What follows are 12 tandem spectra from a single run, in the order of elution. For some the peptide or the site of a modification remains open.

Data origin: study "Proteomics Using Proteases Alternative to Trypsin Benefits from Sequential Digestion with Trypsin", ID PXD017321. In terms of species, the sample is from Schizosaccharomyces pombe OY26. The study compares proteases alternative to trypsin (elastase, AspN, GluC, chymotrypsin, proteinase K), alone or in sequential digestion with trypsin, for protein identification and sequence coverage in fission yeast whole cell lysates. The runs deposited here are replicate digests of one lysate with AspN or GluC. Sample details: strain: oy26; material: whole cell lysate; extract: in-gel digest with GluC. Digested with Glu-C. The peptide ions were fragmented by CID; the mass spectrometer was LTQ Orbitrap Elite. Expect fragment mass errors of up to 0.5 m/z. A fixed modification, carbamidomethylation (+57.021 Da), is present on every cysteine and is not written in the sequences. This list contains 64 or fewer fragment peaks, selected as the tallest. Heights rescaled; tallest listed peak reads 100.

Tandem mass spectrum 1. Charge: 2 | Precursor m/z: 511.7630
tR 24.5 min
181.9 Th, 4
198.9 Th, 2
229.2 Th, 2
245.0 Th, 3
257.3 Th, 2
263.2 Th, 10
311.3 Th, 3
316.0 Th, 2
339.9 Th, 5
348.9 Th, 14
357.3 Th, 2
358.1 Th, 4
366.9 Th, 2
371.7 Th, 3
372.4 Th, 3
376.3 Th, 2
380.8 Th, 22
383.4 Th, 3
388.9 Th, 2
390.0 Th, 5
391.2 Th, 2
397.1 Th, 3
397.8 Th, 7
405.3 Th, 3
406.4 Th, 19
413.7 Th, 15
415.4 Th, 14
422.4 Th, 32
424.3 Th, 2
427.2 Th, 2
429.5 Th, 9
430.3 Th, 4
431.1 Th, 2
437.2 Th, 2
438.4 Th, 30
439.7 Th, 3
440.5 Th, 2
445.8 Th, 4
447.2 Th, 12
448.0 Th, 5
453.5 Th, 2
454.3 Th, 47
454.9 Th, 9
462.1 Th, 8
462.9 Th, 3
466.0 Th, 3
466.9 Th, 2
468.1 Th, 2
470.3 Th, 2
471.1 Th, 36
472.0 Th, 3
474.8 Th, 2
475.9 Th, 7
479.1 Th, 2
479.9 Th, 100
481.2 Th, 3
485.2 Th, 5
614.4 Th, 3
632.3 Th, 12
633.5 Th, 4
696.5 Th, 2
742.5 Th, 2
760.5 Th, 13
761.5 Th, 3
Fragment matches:
  263.2 y2+ or b2+
  358.1 y3-H2O+
  380.8 y6++ or b6++
  438.4 b7++
  454.3 y7++
  614.4 y5-H2O+
  632.3 y5+
  633.5 y5+ isotope
  760.5 y6+ or b6+
Proposed peptide: DM(+15.99)KKKIDE (prob. 0.85); something else (prob. 0.15)
Molecular formula: C42H75N11O16S

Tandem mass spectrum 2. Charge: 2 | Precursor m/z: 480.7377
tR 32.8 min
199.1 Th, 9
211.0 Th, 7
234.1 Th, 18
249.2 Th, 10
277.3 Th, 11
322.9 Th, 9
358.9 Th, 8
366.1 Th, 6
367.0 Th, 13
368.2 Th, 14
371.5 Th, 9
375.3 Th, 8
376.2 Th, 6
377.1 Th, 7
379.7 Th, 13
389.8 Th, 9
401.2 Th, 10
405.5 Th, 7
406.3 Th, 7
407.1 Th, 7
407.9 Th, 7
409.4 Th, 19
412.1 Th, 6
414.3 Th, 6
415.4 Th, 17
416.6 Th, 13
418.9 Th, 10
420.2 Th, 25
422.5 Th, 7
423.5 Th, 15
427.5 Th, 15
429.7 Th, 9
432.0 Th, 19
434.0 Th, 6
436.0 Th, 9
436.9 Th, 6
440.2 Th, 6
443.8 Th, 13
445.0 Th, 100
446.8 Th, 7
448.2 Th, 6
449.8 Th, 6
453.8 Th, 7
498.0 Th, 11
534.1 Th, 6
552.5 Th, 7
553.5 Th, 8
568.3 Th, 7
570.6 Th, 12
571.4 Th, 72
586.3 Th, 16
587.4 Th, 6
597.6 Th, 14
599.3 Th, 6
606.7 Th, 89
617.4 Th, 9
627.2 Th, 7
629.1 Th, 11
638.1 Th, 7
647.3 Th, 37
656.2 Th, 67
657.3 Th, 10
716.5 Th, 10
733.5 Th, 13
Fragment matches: none made
Proposed peptide: no confident match

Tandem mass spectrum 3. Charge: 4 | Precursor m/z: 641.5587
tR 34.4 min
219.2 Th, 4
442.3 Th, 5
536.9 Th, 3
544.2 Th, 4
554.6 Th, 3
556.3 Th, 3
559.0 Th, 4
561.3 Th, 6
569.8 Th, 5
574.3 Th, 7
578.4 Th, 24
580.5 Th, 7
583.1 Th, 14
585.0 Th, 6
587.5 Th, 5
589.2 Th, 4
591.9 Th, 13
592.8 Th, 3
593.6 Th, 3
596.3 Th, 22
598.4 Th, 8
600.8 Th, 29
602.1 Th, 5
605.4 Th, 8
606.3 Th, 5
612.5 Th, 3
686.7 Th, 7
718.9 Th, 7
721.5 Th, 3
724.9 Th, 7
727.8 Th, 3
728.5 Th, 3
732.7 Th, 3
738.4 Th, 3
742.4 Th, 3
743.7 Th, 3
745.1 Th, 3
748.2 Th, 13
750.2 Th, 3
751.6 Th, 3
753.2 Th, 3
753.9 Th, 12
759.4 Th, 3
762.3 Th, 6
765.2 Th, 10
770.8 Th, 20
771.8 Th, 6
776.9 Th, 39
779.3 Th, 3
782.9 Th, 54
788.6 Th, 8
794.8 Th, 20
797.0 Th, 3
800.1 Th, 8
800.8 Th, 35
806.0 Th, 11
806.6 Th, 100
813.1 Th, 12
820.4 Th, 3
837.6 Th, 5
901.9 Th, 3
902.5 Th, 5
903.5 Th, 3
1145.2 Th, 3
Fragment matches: none made
Proposed peptide: no reliable match

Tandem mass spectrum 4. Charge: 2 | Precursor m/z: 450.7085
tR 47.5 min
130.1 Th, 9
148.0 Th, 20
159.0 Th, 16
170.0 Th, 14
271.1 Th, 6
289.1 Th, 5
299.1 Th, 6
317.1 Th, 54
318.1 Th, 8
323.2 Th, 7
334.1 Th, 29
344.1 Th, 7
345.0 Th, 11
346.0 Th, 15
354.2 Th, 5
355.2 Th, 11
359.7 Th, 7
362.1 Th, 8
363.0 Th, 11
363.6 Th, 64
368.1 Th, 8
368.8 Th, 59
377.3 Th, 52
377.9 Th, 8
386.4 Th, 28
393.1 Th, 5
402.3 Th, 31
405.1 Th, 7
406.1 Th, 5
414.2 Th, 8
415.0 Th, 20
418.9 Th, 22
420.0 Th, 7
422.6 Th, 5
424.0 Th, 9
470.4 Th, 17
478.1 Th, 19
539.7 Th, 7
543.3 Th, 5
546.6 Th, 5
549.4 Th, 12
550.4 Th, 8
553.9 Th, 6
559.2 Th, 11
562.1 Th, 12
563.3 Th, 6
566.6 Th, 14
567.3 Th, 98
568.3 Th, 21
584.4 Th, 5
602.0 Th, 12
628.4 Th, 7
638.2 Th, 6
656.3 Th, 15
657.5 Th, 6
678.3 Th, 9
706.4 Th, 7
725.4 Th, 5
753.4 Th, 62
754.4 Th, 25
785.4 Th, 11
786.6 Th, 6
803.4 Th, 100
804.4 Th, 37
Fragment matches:
  148.0 y1+
  159.0 imm W
  323.2 b3+
  334.1 y2+
  377.3 b6++
  402.3 y6++
  567.3 b5+
  568.3 b5+ isotope
  706.4 y5+
  725.4 a6+
  753.4 b6+
  754.4 b6+ isotope
  785.4 y6-H2O+
  803.4 y6+
  804.4 y6+ isotope
Proposed peptide: PPKEDWE (prob. 0.80); something else (prob. 0.20)

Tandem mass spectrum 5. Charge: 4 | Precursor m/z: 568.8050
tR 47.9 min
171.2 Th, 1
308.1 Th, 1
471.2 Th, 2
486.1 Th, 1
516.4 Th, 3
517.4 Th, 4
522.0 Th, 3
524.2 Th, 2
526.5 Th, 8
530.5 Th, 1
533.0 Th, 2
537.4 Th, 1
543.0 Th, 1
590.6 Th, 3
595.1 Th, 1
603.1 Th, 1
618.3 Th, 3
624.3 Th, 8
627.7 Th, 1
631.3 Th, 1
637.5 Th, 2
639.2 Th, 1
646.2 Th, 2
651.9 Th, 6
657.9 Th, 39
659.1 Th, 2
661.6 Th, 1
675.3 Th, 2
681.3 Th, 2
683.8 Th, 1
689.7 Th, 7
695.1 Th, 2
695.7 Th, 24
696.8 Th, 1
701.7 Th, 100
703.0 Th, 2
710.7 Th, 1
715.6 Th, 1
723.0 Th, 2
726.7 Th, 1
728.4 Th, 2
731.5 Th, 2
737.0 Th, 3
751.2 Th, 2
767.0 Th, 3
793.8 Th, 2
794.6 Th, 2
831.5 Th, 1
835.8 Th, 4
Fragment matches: none made
Proposed peptide: no peptide assigned

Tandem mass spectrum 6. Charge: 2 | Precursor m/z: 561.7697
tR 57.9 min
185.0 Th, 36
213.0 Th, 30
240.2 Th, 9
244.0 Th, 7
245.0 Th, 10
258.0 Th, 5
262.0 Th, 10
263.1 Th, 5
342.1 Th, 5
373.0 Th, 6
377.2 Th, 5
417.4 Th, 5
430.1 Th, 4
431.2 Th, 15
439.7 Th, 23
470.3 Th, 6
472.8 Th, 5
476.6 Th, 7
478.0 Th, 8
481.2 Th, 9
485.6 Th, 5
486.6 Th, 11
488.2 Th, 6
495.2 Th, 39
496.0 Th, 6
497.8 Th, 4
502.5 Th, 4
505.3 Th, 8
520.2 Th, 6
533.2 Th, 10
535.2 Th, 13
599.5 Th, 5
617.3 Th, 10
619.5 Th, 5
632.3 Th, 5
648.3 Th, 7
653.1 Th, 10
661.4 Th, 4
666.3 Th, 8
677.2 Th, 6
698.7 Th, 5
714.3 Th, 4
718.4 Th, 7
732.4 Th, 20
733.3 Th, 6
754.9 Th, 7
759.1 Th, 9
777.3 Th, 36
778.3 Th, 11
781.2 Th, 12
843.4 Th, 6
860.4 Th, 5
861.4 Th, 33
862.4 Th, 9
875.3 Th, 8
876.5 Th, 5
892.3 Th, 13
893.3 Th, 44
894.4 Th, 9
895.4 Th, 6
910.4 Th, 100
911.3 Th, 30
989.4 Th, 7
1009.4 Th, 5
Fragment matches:
  185.0 a2+
  213.0 b2+
  244.0 y2-H2O+
  245.0 y2-NH3+
  262.0 y2+
  342.1 b3+
  373.0 y3-H2O+
  431.2 b7++
  470.3 b4+
  495.2 b8++
  505.3 y8++
  617.3 b5+
  653.1 y5+
  714.3 b6-H2O+
  732.4 b6+
  733.3 b6+ isotope
  781.2 y6+
  843.4 b7-H2O+
  861.4 b7+
  862.4 b7+ isotope
  892.3 y7-H2O+
  893.3 y7-NH3+
  894.4 y7-NH3+ isotope
  910.4 y7+
  911.3 y7+ isotope
  989.4 b8+
  1009.4 y8+
Proposed peptide: LVEKFDEQD (prob. 0.90)
Molecular formula: C49H75N11O19

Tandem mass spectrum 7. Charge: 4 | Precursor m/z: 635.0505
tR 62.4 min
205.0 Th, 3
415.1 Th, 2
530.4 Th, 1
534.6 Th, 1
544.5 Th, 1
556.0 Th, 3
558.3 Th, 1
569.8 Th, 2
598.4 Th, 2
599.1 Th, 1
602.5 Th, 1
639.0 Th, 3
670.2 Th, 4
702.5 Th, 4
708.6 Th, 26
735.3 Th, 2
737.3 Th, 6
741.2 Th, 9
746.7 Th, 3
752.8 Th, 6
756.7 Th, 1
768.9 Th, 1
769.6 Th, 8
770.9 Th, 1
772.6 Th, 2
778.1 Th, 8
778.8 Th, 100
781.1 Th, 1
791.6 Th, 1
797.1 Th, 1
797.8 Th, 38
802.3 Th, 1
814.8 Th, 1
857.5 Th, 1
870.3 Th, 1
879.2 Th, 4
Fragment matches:
  205.0 y2+
  639.0 b12++
  670.2 b18+++
  708.6 b19+++
  737.3 b14++
  797.8 b22+++
Proposed peptide: ADKSRAKSEDGMPVKYDEDPLGE (prob. 0.90)
Molecular formula: C106H169N29O41S

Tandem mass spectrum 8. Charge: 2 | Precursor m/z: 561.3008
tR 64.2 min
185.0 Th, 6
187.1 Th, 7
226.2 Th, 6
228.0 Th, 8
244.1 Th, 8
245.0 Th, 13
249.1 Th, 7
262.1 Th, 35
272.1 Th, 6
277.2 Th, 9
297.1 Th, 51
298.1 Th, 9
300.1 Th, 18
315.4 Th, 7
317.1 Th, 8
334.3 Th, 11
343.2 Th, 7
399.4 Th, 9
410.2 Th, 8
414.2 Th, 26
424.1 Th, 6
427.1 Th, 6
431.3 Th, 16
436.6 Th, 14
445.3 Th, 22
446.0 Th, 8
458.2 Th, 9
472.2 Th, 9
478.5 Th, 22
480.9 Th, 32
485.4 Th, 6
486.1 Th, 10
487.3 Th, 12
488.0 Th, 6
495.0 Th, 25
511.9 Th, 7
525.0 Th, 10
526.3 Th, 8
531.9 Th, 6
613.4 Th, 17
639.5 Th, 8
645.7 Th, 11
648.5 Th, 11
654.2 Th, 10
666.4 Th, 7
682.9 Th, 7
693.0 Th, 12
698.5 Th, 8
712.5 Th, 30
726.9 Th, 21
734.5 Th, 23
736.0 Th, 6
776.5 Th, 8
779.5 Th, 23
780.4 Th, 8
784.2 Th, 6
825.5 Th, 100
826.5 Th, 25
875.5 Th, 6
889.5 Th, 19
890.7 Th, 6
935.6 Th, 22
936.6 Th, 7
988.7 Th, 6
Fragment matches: none made
Proposed peptide: unknown

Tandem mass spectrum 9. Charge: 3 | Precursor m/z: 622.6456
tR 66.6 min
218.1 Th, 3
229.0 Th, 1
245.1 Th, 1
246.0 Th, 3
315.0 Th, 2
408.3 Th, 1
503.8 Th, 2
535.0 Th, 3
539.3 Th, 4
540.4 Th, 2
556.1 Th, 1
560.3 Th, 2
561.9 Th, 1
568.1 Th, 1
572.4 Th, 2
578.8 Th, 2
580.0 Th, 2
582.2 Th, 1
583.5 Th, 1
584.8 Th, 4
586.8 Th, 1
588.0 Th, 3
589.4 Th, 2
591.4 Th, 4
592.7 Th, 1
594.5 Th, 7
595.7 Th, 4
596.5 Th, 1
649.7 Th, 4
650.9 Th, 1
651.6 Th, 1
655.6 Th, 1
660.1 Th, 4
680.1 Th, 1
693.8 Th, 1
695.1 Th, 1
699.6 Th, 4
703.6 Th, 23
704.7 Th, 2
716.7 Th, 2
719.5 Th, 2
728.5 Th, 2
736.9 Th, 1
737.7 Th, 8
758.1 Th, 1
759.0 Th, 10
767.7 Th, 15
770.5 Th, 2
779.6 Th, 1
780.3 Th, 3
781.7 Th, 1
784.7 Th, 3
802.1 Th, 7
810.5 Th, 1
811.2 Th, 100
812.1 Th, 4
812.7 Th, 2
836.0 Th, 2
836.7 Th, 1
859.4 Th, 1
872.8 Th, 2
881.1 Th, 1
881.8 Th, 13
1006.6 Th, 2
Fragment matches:
  218.1 a2+
  246.0 b2+
  503.8 y9++
  584.8 y16+++
  591.4 y5+
  660.1 y12++
  703.6 y13++
  737.7 b14-NH3++
  767.7 y14++
  811.2 y15++
Proposed peptide: NMSQSQAITSVKSKLDE (prob. 0.99)
Molecular formula: C76H132N22O30S

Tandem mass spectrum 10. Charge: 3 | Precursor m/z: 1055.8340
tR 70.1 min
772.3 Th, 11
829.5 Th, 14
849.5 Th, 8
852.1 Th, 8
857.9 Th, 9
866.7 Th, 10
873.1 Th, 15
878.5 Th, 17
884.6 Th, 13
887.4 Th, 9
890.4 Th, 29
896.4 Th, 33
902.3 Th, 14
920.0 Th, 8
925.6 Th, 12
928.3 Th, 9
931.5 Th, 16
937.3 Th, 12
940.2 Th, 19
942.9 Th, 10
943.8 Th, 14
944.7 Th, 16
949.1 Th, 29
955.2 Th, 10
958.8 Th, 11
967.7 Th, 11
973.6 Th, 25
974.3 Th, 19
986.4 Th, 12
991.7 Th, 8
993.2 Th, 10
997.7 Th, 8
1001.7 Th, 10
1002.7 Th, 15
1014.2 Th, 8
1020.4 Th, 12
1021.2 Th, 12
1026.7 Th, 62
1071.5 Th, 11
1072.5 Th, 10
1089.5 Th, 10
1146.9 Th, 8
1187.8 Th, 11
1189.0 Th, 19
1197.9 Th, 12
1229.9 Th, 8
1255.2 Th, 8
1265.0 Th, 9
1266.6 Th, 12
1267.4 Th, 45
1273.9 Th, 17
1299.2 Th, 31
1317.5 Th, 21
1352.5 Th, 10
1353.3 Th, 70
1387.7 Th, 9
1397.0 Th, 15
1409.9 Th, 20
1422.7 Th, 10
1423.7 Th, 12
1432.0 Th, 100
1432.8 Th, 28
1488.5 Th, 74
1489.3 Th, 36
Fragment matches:
  772.3 b8+
  1071.5 b11-H2O+
  1089.5 b11+
  1197.9 y24++
  1255.2 y25++
  1266.6 b25++
  1432.0 b29++
  1488.5 b30++
Proposed peptide: SAPTNVSDSTEPKASEVDSEEKSGVTASAITA (prob. 0.90)
Molecular formula: C129H213N35O57

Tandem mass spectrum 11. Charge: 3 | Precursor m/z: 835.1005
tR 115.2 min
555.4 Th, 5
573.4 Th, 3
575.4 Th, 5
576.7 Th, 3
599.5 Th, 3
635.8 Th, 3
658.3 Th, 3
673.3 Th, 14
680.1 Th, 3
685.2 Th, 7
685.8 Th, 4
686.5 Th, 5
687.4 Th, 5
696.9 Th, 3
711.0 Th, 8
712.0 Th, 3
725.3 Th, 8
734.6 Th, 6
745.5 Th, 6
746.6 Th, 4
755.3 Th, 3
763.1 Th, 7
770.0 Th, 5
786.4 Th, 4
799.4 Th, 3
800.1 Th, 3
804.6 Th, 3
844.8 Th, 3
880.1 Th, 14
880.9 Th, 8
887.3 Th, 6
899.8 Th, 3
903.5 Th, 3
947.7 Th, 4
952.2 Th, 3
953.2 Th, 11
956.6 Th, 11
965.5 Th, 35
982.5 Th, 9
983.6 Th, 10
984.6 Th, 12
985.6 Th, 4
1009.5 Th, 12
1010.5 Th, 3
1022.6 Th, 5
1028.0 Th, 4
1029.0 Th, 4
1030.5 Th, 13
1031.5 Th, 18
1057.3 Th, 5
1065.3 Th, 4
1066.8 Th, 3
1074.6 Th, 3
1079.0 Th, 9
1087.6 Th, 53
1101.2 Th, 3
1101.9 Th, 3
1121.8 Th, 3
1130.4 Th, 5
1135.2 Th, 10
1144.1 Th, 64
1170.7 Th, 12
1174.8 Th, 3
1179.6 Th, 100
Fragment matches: none made
Proposed peptide: no confident match

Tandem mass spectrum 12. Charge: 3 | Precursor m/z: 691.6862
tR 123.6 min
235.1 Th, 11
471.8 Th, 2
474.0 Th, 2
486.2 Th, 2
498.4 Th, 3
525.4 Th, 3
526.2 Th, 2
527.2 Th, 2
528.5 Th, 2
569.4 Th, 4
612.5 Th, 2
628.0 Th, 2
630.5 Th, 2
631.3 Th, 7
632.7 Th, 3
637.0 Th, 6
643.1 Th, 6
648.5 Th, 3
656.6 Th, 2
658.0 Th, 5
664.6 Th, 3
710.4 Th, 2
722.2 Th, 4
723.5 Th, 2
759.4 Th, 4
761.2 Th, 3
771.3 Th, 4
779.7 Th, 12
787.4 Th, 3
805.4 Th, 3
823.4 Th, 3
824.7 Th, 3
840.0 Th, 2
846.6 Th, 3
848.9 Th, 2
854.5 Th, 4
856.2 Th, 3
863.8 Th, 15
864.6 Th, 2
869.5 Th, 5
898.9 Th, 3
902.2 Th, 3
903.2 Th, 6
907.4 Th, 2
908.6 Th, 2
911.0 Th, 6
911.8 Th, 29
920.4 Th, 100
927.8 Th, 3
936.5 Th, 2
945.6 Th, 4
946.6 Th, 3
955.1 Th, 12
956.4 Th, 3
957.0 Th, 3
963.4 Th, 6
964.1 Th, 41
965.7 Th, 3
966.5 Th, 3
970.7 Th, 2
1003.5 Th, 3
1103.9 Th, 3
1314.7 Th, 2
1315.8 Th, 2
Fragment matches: none made
Proposed peptide: unidentified